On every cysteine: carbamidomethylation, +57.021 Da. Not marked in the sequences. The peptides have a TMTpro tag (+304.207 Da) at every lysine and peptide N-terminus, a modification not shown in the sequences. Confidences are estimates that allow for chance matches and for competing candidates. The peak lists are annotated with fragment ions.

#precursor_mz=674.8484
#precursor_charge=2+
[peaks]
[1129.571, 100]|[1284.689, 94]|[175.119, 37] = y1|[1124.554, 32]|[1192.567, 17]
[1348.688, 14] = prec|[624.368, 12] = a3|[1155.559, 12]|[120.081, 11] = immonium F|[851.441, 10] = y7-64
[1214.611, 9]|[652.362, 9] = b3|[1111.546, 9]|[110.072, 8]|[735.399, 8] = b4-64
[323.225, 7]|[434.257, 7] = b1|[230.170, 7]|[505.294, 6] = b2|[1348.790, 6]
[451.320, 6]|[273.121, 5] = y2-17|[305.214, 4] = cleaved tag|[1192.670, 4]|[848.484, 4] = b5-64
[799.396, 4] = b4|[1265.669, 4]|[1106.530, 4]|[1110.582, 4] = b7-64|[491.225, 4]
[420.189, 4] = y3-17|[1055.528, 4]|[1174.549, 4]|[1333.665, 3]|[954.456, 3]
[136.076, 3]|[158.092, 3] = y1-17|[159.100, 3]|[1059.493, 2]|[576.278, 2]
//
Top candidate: EAFM(ox)LFDR, firm
Chemical formula: C55[13C]7H94N12[15N]2O17S
Precursor error: +0.4 ppm
Share of listed intensity explained: 29%
Bonds covered: 5 of 7
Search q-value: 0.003
Protein: Calglandulin (MYL4, A0A9F2NPL7)
Location: 54-61
Taxon: Python bivittatus
Residues the ladder does not order: L5-D7

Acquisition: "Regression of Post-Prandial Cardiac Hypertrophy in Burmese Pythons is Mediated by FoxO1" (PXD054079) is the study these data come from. Sample species: Python bivittatus. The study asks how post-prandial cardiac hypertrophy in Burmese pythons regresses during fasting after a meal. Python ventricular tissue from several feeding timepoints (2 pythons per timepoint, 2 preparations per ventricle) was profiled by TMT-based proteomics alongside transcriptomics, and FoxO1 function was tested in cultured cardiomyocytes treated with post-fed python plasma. Enzyme used for proteolysis: trypsin. MS instrument: Q Exactive HF-X. Processing: isotope clusters collapsed and converted to charge 1; other peaks left as measured.